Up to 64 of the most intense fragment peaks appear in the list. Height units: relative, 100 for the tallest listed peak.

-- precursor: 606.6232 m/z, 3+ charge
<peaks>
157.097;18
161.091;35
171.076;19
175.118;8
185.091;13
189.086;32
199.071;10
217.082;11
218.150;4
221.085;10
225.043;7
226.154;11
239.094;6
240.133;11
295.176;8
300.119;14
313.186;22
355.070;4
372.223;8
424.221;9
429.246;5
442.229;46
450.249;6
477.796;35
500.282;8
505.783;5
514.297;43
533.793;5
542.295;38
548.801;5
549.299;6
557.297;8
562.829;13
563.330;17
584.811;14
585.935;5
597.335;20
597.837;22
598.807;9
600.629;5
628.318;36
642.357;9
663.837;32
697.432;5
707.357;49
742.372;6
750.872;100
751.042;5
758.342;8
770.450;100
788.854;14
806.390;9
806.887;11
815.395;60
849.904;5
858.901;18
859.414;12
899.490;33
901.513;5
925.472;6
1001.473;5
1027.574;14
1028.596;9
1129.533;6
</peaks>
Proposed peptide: TSESSASSRPQAEAGPGAK
Certainty: 0.99
Modifications: none
Chemical formula: C72H120N24O31
Monoisotopic mass: 1816.8551 Da
Mass error: -4.0 ppm
Backbone bonds with an ion: 12 of 18
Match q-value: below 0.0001
Order not fixed by the main ion series: S8-R9, P10-E13, P16-G17, A18-K19
Peak identities: y16^2 (750.872) | y17^2 (815.395) | y15^2 (707.357) | y13^2 (628.318) | a2 (161.091) | b2 (189.086) | y14^2 (663.837) | b2-H2O (171.076) | y18^2 (858.901) | b3-H2O (300.119) | y12^2 (584.811) | y17-NH3^2 (806.887) | internal-SE (217.082) | internal-SE-H2O (199.071) | y17-H2O^2 (806.390) | y6 (500.282) | y4 (372.223) | y10 (925.472) | y5 (429.246) | y18-H2O^2 (849.904) | precursor-H2O^3 (600.629) | y2 (218.150)

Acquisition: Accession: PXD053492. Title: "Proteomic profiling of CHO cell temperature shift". The analysed material came from Cricetulus griseus. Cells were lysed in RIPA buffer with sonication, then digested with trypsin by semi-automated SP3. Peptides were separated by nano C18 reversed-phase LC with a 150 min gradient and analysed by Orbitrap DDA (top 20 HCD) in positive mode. Sample conditions: strain: CHO-K1 (monoclonal antibody producing); material: cells; medium: SFM-II; treatment: temperature shift to 31 °C. Enzyme used for proteolysis: trypsin. Instrument = Orbitrap Eclipse; fragmentation = HCD.